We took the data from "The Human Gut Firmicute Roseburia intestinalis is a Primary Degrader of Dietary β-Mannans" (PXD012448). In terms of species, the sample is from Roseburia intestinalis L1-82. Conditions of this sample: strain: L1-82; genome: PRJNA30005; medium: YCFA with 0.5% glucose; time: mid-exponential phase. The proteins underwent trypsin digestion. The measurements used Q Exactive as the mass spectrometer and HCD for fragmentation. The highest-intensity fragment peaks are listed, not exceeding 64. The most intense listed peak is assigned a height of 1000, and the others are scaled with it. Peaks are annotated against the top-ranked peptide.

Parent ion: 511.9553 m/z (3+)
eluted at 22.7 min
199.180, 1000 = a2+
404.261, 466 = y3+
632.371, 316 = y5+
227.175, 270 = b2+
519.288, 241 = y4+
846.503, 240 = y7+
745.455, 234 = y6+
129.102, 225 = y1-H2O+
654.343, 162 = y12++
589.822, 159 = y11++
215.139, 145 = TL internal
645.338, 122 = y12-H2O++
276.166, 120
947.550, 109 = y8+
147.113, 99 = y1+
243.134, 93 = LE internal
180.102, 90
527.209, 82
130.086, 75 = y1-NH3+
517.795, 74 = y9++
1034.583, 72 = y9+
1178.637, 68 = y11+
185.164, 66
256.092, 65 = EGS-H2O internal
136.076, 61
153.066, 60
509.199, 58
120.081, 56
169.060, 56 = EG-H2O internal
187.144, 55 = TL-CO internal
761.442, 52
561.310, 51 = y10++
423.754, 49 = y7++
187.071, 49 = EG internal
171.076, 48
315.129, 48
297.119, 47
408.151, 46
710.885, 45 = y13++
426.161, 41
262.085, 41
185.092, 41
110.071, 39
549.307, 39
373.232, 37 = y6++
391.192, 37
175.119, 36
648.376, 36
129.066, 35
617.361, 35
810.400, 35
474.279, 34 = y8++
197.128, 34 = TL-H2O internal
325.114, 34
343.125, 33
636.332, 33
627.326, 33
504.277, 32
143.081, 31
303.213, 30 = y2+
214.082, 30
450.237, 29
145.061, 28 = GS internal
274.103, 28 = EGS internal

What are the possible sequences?
LLEGSSTTLLDTRK - secure

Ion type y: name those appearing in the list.
y1, y2, y3, y4, y5, y6, y7, y8, y9, y10, y11, y12 and y13.

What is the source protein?
Probable nicotinate-nucleotide pyrophosphorylase [carboxylating] (nadC, A0AAQ2UAS2), residues 132 to 145.

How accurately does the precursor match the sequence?
The mass error is +2.0 ppm, as the calculated m/z is 511.9543.

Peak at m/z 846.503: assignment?
Identity of m/z 846.503: y7+ - the last 7 residues (TLLDTRK), charge 1+.